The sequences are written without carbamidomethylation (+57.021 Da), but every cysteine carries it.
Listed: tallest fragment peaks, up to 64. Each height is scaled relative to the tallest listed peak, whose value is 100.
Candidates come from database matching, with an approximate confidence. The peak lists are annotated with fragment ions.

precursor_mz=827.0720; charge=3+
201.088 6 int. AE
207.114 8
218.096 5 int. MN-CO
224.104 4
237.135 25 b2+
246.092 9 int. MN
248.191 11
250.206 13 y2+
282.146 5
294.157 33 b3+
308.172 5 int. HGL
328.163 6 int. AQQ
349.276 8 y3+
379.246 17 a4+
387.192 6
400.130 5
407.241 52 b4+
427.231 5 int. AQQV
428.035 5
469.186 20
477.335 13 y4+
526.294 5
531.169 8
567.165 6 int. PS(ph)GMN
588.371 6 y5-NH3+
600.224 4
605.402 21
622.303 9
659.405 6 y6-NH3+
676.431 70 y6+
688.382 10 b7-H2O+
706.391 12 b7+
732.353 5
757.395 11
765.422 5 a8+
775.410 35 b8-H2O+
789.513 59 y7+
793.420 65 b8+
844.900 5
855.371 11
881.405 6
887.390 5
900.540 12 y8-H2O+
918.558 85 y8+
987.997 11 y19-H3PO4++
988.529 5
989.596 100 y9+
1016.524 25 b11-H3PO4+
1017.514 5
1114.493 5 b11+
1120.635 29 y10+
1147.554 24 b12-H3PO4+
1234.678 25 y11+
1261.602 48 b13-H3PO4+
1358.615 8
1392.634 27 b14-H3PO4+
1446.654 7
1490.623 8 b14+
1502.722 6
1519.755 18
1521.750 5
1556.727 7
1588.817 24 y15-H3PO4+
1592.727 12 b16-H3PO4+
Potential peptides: {"VHGLPTTSPS(ph)GMNMAELAQQVVK(+4)": "70%", "VHGLPTTS(ph)PSGMNMAELAQQVVK(+4)": "25%"}
Too few site-determining ions to place the modification firmly.
Observed mass: 2478.194 Da

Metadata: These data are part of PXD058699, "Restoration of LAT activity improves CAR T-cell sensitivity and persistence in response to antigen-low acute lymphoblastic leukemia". The sample material stems from Homo sapiens. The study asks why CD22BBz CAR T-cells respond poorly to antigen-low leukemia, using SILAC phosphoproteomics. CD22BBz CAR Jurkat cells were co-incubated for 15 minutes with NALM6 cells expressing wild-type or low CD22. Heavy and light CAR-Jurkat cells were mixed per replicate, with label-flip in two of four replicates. Enzyme used for proteolysis: trypsin. The peptides were measured on Q Exactive HF-X. Fragment m/z values are singly charged equivalents where a charge could be assigned, and as recorded otherwise.